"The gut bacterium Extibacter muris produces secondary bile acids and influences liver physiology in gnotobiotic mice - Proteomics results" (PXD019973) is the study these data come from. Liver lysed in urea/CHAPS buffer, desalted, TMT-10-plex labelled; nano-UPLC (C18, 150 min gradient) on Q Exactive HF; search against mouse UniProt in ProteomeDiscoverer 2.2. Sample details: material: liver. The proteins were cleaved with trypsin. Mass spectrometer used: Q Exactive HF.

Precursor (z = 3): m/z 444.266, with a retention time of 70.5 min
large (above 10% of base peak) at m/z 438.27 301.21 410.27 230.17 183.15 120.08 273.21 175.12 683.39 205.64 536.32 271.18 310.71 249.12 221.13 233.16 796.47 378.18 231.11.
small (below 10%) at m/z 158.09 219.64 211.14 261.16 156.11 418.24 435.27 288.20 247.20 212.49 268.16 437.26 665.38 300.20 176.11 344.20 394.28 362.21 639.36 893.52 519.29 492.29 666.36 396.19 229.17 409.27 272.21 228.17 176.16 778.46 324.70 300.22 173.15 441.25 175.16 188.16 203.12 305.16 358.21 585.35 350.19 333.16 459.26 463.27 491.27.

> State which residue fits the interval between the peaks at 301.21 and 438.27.
That is a gap of 137.06, so it matches histidine (H) (residue mass 137.06).

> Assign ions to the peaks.
175.12 (y1); 288.20 (y2); 435.27 (y3); 536.32 (y4); 683.39 (y5); 796.47 (y6); 893.52 (y7); 344.20 (y8³⁺); 301.21 (b1); 438.27 (b2); 219.64 (b2²⁺); 268.16 (b3²⁺); 324.70 (b4²⁺); 158.09 (y1-NH3); 271.18 (y2-NH3); 418.24 (y3-NH3); 519.29 (y4-NH3); 665.38 (y5-H2O); 666.36 (y5-NH3); 778.46 (y6-H2O); 273.21 (a1); 410.27 (a2); 183.15 (internal PL-CO); 211.14 (internal PL); 221.13 (internal FT-CO); 231.11 (internal FT-H2O); 233.16 (internal LF-CO); 249.12 (internal FT); 261.16 (internal LF); 358.21 (internal PLF); 362.21 (internal LFT); 378.18 (internal FTF-H2O); 396.19 (internal FTF); 459.26 (internal PLFT); 120.08 (immonium F); 230.17 (cleaved tag)

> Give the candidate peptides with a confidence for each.
1) (tmt)-AHPLFTFLR (confidence 0.99)